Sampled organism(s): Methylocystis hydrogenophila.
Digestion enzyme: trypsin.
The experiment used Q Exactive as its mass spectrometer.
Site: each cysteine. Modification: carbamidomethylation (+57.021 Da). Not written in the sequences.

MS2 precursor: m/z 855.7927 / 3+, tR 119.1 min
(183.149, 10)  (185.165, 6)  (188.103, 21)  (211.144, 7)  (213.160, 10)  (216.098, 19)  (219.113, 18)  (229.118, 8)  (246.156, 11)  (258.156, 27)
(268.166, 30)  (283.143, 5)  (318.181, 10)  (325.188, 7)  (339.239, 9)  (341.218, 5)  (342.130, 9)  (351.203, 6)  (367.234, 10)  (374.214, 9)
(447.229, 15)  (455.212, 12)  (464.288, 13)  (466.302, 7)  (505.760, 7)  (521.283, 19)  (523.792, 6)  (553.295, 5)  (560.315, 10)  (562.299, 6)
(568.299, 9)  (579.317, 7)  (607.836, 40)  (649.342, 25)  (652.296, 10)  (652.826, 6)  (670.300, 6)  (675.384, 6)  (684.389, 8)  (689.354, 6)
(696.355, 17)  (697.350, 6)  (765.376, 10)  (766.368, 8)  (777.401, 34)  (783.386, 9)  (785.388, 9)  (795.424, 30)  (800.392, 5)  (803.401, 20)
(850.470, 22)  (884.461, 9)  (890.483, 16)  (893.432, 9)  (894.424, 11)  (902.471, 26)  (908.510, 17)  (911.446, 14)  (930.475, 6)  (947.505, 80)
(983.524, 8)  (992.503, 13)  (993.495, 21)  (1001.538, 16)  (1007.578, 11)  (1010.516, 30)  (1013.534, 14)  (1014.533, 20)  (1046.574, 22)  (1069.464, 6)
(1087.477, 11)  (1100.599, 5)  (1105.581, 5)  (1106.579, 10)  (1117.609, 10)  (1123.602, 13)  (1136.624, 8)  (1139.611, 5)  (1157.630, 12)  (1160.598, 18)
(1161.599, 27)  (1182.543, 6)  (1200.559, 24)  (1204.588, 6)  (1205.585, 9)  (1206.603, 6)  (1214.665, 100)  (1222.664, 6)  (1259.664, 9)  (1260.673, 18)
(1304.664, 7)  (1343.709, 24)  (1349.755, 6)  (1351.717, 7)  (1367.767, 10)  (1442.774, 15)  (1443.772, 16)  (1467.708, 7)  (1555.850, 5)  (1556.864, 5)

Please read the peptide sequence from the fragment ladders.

The precursor's neutral mass is 2564.356 Da, given m/z 855.7927 and charge 3+.

y ladder, read from the C-terminal end, beginning with water plus a proton (19.018):
y2 246.156: +227.138 = possibly A + R, or L/I + N, or Q + V (order not shown)
y3 374.214: +128.058 = Q
y4 521.283: +147.069 = F
y5 649.342: +128.059 = Q
y6 777.401: +128.059 = Q
y7 890.483: +113.082 = L/I
y8 947.505: +57.022 = G
y9 1046.574: +99.069 = V
y10 1117.609: +71.035 = A
y11 1214.665: +97.056 = P
y12 1343.709: +129.044 = E
y13 1442.774: +99.065 = V
y14 1555.850: +113.076 = L/I
Whole peptide (MH+) minus the last y ion: 1009.51 = residues not identified by this step

We read the b series from the N-terminus, starting from a proton (1.007):
b2 216.098: +215.091 = possibly N + T, or Q + S (order not shown)
b? 670.300: +454.202 = residues not identified by this step
b? 783.386: +113.086 = L/I
b? 911.446: +128.060 = Q
b? 1010.516: +99.070 = V
b? 1123.602: +113.086 = L/I
b? 1222.664: +99.062 = V
b? 1351.717: +129.053 = E

So far the sequence reads [215.091 Da][454.202 Da]LQVLVEPAVGLQQFQ[227.138 Da], with masses in place of the unread parts. L stands for leucine or isoleucine, which have the same mass.

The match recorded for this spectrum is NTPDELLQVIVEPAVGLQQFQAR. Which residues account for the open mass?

215.091 = NT (calculated 215.091)
454.202 = PDEL (calculated 454.206)
227.138 = AR (calculated 227.138)
Peptide mass: 2564.360 Da (calculated).

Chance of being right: 99%
Peak annotations:
y2 246.16
y3 374.21
y4 521.28
y5 649.34
y6 777.40
y7 890.48
y8 947.51
y9 1046.57
y9^2 523.79
y10 1117.61
y11 1214.67
y11^2 607.84
y12 1343.71
y13 1442.77
y14 1555.85
b2 216.10
b6 670.30
b7 783.39
b8 911.45
b9 1010.52
b10 1123.60
b11 1222.66
b12 1351.72
y8-NH3 930.48
b6-H2O 652.30
b7-H2O 765.38
b7-NH3 766.37
b8-H2O 893.43
b8-NH3 894.42
b9-H2O 992.50
b9-NH3 993.50
b10-H2O 1105.58
b10-NH3 1106.58
a2 188.10
internal VI-CO 185.17
internal VI 213.16
internal VE 229.12
internal PAV 268.17
internal PAVG 325.19
internal LQV 341.22
internal PDE 342.13
internal PDEL 455.21
internal PDELL 568.30
internal PDELLQ 696.36
y13 13C 1443.77
y14 13C 1556.86